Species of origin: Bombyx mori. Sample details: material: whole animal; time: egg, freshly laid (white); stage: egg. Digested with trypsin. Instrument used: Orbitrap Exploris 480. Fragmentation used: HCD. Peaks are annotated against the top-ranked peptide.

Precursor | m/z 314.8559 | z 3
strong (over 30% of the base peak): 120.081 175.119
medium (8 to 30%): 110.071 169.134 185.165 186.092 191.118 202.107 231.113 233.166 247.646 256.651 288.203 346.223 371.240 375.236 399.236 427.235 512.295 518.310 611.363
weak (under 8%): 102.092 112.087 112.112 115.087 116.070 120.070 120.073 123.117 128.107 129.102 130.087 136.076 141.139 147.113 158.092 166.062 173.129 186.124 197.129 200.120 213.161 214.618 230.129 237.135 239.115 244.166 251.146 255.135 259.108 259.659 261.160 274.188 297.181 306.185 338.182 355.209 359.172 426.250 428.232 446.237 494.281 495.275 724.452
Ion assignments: 175.12 y1 +R, 274.19 y2 +V, 375.24 y3 +T, 512.30 y4 +H, 256.65 y4²⁺, 611.36 y5 +V, 306.19 y5²⁺, 724.45 y6 +I, 158.09 y1-NH3, 494.28 y4-H2O, 247.65 y4-H2O²⁺, 297.18 y5-H2O²⁺, 191.12 a2, 185.17 internal-IV-CO, 213.16 internal-IV, 233.17 internal-FI-CO, 237.14 internal-VH, 239.12 internal-HT, 261.16 internal-FI, 338.18 internal-VHT, 110.07 H immonium, 112.09 R-NH3 immonium, 120.08 F immonium
Call: AFIVHTVR
How sure: confident
Competing matches: none found
PTMs: none
Formula: C44H71N13O10
Precursor error: +1.3 ppm
Share of listed intensity explained: 59%
From protein: Transducin beta-like protein 2 (A0A8R1WKS8)
Residues: 156-163
Neutral mass: 941.546 Da
Order not fixed by the main ion series: A1-F2